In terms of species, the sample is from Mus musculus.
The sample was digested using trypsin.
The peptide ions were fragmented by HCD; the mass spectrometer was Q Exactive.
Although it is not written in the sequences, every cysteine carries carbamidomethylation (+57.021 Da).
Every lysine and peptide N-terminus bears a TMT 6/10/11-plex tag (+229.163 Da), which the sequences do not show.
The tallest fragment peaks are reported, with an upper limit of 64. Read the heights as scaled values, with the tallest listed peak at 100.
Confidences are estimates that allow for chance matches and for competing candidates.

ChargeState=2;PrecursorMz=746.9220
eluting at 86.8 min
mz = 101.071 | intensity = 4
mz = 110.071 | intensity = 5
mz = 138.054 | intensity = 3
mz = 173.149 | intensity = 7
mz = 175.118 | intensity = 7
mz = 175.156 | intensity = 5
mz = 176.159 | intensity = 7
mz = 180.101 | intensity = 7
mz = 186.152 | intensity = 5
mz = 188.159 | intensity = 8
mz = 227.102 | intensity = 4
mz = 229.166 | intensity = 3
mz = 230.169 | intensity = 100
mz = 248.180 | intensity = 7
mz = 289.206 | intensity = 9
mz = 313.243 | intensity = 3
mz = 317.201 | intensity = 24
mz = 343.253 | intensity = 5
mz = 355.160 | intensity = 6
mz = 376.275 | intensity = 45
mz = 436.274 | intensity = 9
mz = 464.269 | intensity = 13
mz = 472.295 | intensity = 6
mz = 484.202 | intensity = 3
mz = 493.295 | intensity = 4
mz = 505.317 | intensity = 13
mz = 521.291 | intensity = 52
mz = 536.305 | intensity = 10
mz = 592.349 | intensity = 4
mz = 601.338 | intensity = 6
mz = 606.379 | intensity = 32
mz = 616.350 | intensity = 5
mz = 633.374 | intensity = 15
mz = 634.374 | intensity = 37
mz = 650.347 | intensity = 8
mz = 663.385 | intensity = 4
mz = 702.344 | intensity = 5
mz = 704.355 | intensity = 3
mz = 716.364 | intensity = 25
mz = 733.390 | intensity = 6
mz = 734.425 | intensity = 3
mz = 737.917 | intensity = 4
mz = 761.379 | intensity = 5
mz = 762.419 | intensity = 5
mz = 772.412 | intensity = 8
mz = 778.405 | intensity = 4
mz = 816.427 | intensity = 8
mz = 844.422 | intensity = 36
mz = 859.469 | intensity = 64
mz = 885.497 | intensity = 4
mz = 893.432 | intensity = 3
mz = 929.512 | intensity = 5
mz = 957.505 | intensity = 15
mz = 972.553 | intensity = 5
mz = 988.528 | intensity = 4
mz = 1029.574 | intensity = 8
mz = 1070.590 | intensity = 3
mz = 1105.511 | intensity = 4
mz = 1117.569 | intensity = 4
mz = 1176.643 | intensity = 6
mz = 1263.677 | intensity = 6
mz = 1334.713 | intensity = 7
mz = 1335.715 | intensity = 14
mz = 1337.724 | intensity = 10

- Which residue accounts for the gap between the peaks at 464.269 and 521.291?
  Difference 57.022, in line with glycine (G) (residue mass 57.021).

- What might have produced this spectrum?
  SFGLPEQEK
Confidence in the match: 99%
Not ruled out: n/a

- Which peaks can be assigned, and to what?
  tag ion: 230.169
y5: 859.469
b3: 521.291
y1: 376.275
b4: 634.374
a4: 606.379
b1: 317.201
y3: 633.374
b2: 464.269
y2: 505.317
a1: 289.206
a2: 436.274
y7: 1029.574
y8: 1176.643
int. PEQ: 355.160
y4: 762.419
y3-NH3: 616.350
y6: 972.553
b7: 988.528
b8: 1117.569
imm(Q): 101.071
precursor-H2O 2+: 737.917
int. PE: 227.102
a3: 493.295
int. PEQE: 484.202